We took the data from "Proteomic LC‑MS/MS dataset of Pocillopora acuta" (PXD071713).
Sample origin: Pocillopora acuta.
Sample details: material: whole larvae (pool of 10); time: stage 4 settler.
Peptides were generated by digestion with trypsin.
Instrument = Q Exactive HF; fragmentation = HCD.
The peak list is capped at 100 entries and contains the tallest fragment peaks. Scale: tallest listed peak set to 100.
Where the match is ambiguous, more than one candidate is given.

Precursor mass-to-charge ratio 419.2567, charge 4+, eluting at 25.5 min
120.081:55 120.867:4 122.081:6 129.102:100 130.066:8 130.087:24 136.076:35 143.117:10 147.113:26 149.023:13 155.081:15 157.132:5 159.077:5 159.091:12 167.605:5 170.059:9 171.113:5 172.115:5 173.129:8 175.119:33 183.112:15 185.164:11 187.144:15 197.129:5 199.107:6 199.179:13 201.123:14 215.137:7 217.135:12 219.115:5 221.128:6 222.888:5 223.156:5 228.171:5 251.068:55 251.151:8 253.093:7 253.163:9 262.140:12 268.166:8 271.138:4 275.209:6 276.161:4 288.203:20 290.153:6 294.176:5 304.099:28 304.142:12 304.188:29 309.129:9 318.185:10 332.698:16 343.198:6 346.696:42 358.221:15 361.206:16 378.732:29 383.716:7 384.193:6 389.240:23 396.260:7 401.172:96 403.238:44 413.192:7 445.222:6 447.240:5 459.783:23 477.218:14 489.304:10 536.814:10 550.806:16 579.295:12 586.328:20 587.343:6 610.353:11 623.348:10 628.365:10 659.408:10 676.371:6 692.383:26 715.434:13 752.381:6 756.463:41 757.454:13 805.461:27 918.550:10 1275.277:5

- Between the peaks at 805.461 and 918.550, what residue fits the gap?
  That is a gap of 113.089, so it matches leucine or isoleucine (L/I) (residue mass 113.084).

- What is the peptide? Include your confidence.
  ILRDHGIIPGIKVDK
Certainty: secure, 99%

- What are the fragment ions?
  129.102: y1-H2O, 130.087: y1-NH3, 147.113: y1, 199.179: a2, 262.140: y2, 268.166: IPG internal, 318.185: b5++, 343.198: y3-H2O, 346.696: b6++, 361.206: y3, 378.732: y7++, 396.260: PGIK internal, 403.238: b7++, 459.783: b8++, 489.304: y4, 536.814: b10++, 610.353: PGIKVD internal, 659.408: y6, 692.383: b6, 756.463: y7, 805.461: b7, 918.550: b8